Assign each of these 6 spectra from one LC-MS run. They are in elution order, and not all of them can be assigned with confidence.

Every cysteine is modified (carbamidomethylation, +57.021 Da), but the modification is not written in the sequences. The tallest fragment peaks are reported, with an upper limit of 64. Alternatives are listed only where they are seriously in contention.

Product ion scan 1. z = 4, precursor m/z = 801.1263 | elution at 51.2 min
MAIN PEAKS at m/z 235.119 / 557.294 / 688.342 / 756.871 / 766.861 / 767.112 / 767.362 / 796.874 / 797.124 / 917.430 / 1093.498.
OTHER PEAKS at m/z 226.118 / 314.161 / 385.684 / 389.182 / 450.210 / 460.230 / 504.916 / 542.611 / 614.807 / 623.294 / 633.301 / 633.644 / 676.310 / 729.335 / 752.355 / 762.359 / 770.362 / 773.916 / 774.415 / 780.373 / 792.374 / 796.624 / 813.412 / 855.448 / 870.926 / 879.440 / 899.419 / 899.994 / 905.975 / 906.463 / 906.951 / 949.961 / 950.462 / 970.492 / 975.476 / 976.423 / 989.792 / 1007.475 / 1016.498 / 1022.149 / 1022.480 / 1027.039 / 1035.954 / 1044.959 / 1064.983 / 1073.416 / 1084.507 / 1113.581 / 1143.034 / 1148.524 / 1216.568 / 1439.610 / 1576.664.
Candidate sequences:
1. HPPQYFFVGDDSADLHFDPARLPEGW[Dioxidation]R - probable, 85%
Share of listed intensity explained: 80%
Protein match: Carbohydrate kinase (frcK, Q0K134)
Order not shown by the fragments: P3-Q4, S12-A13, P19-L22, P23-E24, G25-R27
Peak labels: 450.210: y3; 676.310: y5; 1113.581: y9; 557.294: y9++; 614.807: y10++; 688.342: y11++; 756.871: y12++; 504.916: y12+++; 813.412: y13++; 542.611: y13+++; 870.926: y14++; 949.961: y16++; 633.644: y16+++; 1007.475: y17++; 1064.983: y18++; 1143.034: y20++; 762.359: y20+++; 1216.568: y21++; 989.792: y25+++; 1022.149: y26+++; 766.861: y26++++; 235.119: b2; 460.230: b4; 623.294: b5; 770.362: b6; 385.684: b6++; 917.430: b7; 1016.498: b8; 1576.664: b14; 1044.959: b18++; 314.161: b3-H2O; 752.355: b6-H2O; 899.419: b7-H2O; 1035.954: b18-H2O++; 796.624: prec-H2O++++; 796.874: prec-NH3++++; 226.118: int. PQ; 389.182: int. PQY; 633.301: int. PPQYF; 780.373: int. PPQYFF; 767.112: y26++++ isotope; 767.362: y26++++ 2nd isotope; 797.124: prec-NH3++++ isotope; 950.462: y16++ isotope; 1022.480: y26+++ isotope

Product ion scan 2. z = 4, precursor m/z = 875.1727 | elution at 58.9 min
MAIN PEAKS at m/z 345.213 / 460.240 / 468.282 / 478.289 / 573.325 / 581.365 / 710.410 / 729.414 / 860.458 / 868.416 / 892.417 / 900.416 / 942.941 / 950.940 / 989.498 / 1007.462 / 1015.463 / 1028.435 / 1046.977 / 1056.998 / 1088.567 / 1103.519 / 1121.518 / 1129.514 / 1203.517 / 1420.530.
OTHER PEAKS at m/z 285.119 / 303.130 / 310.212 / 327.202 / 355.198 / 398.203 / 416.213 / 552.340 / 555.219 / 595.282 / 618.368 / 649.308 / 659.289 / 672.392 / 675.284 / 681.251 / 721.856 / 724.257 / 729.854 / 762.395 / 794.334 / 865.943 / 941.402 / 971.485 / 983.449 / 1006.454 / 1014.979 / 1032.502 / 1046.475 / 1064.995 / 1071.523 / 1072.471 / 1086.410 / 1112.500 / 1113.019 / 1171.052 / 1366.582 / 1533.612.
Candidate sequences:
1. ASPVLLEPMM[Oxidation]AVEVETPEDYTGTVMGDLSSRR via the M+1 peak - uncertain, 50%
2. ASPVLLEPM[Oxidation]MAVEVETPEDYTGTVMGDLSSRR via the M+1 peak - uncertain, 40%
Protein match: Elongation factor G (fusA, Q0K611)
Peak labels under the best match: 618.368: y5; 721.856: y13++; 892.417: y16++; 595.282: y16+++; 942.941: y17++; 1007.462: y18++; 1056.998: y19++; 1121.518: y20++; 1171.052: y21++; 355.198: b4; 468.282: b5; 581.365: b6; 710.410: b7; 327.202: a4; 310.212: int. PVL; 552.340: int. PVLLE; 675.284: int. PMM[Oxidation]AVE

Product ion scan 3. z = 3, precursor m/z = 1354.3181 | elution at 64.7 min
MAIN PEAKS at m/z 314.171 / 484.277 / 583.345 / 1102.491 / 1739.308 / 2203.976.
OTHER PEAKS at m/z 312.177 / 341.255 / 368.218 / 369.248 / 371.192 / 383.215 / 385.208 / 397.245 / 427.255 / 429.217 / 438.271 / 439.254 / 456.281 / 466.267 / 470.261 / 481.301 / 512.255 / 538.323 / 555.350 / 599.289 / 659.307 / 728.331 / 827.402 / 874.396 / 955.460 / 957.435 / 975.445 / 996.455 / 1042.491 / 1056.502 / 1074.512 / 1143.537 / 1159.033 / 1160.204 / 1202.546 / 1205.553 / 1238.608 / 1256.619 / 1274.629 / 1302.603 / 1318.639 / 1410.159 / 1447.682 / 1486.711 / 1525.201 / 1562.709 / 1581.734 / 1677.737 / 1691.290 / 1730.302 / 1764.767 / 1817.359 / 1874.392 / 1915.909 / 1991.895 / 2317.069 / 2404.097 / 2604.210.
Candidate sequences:
1. DVVLGVPSMLTESQTVSLPDNLSDDELYSQVESEAHR via the M+1 peak - secure, 99%
Share of listed intensity explained: 78%
Protein match: Type IV pilus assembly protein PilM (pilM, A0AAE6DI99)
Order not shown by the fragments: D1-V3, P7-M9, T11-E12, S13-Q14, T15-V16, P19-D20, N21-L22, H36-R37
Peak labels: 312.177: y2; 383.215: y3; 512.255: y4; 599.289: y5; 728.331: y6; 827.402: y7; 955.460: y8; 1042.491: y9; 1205.553: y10; 1318.639: y11; 1447.682: y12; 1562.709: y13; 1677.737: y14; 1764.767: y15; 1991.895: y17; 996.455: y17++; 2203.976: y19; 1102.491: y19++; 2317.069: y20; 1159.033: y20++; 2404.097: y21; 1202.546: y21++; 2604.210: y23; 1302.603: y23++; 1410.159: y25++; 1525.201: y27++; 1581.734: y28++; 1739.308: y31++; 1817.359: y33++; 314.171: b3; 427.255: b4; 484.277: b5; 583.345: b6; 1730.302: y31-H2O++; 466.267: b5-H2O; 456.281: a5; 555.350: a6; 369.248: int. VVLG; 397.245: int. VSLP; 429.217: int. PSML; 659.307: int. PSMLTE

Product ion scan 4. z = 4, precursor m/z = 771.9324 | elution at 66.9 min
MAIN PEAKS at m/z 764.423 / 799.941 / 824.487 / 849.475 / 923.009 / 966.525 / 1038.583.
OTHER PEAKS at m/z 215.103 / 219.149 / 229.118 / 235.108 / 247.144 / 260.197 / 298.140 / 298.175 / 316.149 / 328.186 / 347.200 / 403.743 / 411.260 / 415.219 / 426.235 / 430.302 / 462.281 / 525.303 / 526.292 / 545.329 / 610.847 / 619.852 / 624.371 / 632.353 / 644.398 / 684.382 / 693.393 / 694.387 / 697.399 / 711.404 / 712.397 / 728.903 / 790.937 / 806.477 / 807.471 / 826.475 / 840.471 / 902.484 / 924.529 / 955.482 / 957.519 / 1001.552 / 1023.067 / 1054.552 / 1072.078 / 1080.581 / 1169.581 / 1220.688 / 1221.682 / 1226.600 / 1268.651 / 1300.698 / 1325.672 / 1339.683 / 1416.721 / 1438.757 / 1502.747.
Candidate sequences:
1. VPTINVSLVDLSFVAARPTTVEEVN[Deamidated]GILK via the M+2 peak - probable, 90%
Share of listed intensity explained: 85%
Order not shown by the fragments: V1-T3, P18-T20, G26-I27, L28-K29
Peak labels: 260.197: y2; 430.302: y4; 545.329: y5; 644.398: y6; 902.484: y8; 1001.552: y9; 1300.698: y12; 728.903: y13++; 764.423: y14++; 799.941: y15++; 849.475: y16++; 923.009: y17++; 966.525: y18++; 1023.067: y19++; 1080.581: y20++; 298.175: b3; 411.260: b4; 525.303: b5; 624.371: b6; 711.404: b7; 824.487: b8; 1038.583: b10; 790.937: y15-H2O++; 840.471: y16-H2O++; 957.519: y18-H2O++; 693.393: b7-H2O; 806.477: b8-H2O; 1220.688: b12-H2O; 1221.682: b12-NH3; 215.103: int. VD; 219.149: int. FV-CO; 229.118: int. DL; 235.108: int. SF; 247.144: int. FV; 298.140: int. DLS-H2O; 316.149: int. DLS; 328.186: int. LVD; 415.219: int. SLVD; 426.235: int. PTIN

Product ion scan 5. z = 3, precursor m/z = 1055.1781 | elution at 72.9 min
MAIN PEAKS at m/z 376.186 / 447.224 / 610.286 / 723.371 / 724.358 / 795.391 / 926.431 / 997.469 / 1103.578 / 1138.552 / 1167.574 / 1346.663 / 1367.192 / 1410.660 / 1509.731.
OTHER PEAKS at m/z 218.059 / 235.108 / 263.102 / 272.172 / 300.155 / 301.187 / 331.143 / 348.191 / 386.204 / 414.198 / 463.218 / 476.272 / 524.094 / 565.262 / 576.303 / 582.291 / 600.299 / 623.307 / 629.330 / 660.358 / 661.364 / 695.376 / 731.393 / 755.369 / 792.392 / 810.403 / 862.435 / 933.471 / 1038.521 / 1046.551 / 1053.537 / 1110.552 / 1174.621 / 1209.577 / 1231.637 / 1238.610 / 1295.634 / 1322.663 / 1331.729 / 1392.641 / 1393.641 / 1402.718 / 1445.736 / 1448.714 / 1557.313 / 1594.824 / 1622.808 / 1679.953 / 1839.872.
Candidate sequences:
1. FDLAYISLDGNIGCLVN[Deamidated]GAGLAMATM[Oxidation]DTIK via the M+2 peak - probable, 90%
Share of listed intensity explained: 81%
Protein match: Succinate--CoA ligase [ADP-forming] subunit beta (sucC, Q0KE75)
Order not shown by the fragments: F1-D2, L8-D9, G10-N11, G13-C14, D27-K30
Peak labels: 476.272: y4; 623.307: y5; 724.358: y6; 795.391: y7; 926.431: y8; 997.469: y9; 1110.552: y10; 1167.574: y11; 1238.610: y12; 1295.634: y13; 1410.660: y14; 1509.731: y15; 755.369: y15++; 1622.808: y16; 1839.872: y18; 263.102: b2; 376.186: b3; 447.224: b4; 610.286: b5; 723.371: b6; 810.403: b7; 1038.521: b9; 1209.577: b11; 1322.663: b12; 660.358: y6-CH4SO; 731.393: y7-CH4SO; 862.435: y8-CH4SO; 933.471: y9-CH4SO; 1046.551: y10-CH4SO; 1103.578: y11-CH4SO; 1174.621: y12-CH4SO; 1231.637: y13-CH4SO; 1346.663: y14-CH4SO; 1392.641: y14-H2O; 1393.641: y14-NH3; 1445.736: y15-CH4SO; 792.392: b7-H2O; 235.108: a2; 348.191: a3; 582.291: a5; 695.376: a6; 218.059: int. GC; 300.155: int. DLA; 331.143: int. IGC; 463.218: int. DLAY; 661.364: y6-CH4SO isotope

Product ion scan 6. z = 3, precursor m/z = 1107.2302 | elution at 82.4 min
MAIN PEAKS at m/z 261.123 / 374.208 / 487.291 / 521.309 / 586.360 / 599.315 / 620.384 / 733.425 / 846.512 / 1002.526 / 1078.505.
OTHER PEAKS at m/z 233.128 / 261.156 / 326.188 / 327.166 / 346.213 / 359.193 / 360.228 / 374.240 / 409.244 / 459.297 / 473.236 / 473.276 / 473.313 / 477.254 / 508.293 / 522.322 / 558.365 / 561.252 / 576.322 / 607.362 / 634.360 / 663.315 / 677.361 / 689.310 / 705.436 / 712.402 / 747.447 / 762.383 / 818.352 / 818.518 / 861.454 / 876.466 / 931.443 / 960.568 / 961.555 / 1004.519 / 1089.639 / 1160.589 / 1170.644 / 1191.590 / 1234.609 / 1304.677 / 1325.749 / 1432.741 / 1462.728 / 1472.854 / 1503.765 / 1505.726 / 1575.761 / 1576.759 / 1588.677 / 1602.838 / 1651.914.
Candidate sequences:
1. VVFMVGEVNDQTAN[Deamidated]LVVAQLLFLESENPDK - uncertain, 45%
2. VVFMVGEVN[Deamidated]DQTANLVVAQLLFLESENPDK - outside chance, 35%
3. VVFMVGEVNDQ[Deamidated]TANLVVAQLLFLESENPDK - outside chance, 10%
Protein match: ATP-dependent Clp protease proteolytic subunit (clpP, Q0KBK4)
Peak labels under the best match: 359.193: y3; 473.236: y4; 689.310: y6; 818.352: y7; 931.443: y8; 1078.505: y9; 1191.590: y10; 1304.677: y11; 1432.741: y12; 1503.765: y13; 1602.838: y14; 346.213: b3; 477.254: b4; 576.322: b5; 762.383: b7; 861.454: b8

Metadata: Sample organism: Cupriavidus necator H16. Bead-beating lysis in urea/TEAB, DTT reduction, chloroacetamide alkylation, Lys-C and trypsin digestion, SPE cleanup; nanoLC C18 (50 cm) 90 min gradient on Q Exactive HF, data-dependent top-8 acquisition, label-free. Sample conditions: strain: H16 (DSM 428); genome: GCA_000009285.2; material: whole cells; setting: chemostat steady state; medium: minimal medium, ammonium limitation (fructose carbon source); dilution rate: 0.25 per hour. Digestion enzyme: trypsin. How were the spectra acquired? On Q Exactive HF, using HCD.